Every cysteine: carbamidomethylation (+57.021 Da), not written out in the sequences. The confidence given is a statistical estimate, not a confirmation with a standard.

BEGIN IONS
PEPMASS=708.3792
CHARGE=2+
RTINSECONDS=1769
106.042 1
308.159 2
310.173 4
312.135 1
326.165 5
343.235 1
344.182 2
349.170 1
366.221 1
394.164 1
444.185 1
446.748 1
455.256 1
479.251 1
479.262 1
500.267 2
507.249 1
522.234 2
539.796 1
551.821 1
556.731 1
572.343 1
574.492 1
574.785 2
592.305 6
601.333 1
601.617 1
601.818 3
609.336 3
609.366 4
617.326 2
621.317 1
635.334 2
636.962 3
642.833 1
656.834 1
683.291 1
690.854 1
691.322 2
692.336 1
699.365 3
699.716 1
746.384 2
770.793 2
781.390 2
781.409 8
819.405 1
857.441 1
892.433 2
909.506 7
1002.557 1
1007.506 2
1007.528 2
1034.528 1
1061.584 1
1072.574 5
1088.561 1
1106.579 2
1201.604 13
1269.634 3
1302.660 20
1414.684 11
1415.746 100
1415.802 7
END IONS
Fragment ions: 310.173 -> y(2), 609.366 -> y(5), 781.409 -> y(7), 909.506 -> y(8), 455.256 -> y(8)²⁺, 1072.574 -> y(9), 1201.604 -> y(10), 1302.660 -> y(11), 344.182 -> b(3), 507.249 -> b(4), 635.334 -> b(5), 1007.506 -> b(9), 1106.579 -> b(10), 1269.634 -> b(11), 479.251 -> y(4)-NH3, 446.748 -> y(8)-NH3²⁺, 592.305 -> y(10)-H2O²⁺, 642.833 -> y(11)-H2O²⁺, 326.165 -> b(3)-H2O, 617.326 -> b(5)-H2O, 1088.561 -> b(10)-H2O, 699.365 -> p-H2O²⁺, 1415.746 -> p, 394.164 -> internal TEY
Hits:
* ITEYKGDLSVYK [0.99]
Modifications: none
Cleavages seen: 9 of 11
Observed mass: 1414.744 Da
Order taken from the database: G6-D7, L8-S9

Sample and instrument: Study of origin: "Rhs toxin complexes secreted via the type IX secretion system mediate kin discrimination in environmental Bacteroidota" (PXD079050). Taxonomy: Chryseobacterium nematophagum. Conditions of this sample: material: culture supernatant (secreted proteins); genotype: wild type; time: overnight culture; extract: TCA precipitation. Proteolysis: trypsin. The spectra were recorded on timsTOF HT.